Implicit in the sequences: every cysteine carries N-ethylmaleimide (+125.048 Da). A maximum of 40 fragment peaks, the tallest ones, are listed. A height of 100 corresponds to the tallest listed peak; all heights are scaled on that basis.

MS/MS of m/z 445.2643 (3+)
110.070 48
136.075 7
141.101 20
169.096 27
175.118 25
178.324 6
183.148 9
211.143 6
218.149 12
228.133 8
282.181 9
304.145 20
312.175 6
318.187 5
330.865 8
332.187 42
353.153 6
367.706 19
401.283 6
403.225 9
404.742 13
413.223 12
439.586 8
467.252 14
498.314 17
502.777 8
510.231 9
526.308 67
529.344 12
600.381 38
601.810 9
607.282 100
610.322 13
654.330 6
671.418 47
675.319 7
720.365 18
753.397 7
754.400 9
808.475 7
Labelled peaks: y1+ +R (175.118); y3+ +IL (401.283); y4+ +Q (529.344); y5+ +A (600.381); y6+ +A (671.418); y7+ +H (808.475); y7++ (404.742); b4+ (413.223); b5+ +L (526.308); b6++ +H (332.187); b7++ +A (367.706); b8++ +A (403.225); b9++ +Q (467.252); a5+ (498.314); precursor-NH3+++ (439.586); immonium H (110.070)
Best match: RNAALHAAQILR
Probability correct: 99%
Mods: none
Formula: C57H100N22O15
Theoretical neutral mass: 1332.7739 Da
Mass error: -2.1 ppm
Explained intensity: 53%
Bond coverage: 7 of 11
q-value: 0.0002
Protein: Large ribosomal subunit protein uL29m (FGENESH: predicted gene_14.229, A0A0K3CPB7)
Neutral mass: 1332.771 Da
Probable co-eluting peptide: APLPGYDR [z=2] - b2+ (169.096); b3+ (282.181); y4+ (510.231); y5+ (607.282); y6+ (720.365)

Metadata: Species in the dataset: Yarrowia lipolytica and Rhodotorula toruloides. Recorded for this sample: strain: IFO0880; material: cells; method: label-free data-dependent acquisition, Orbitrap Fusion Lumos. The sample was digested using trypsin. Fragmentation: HCD.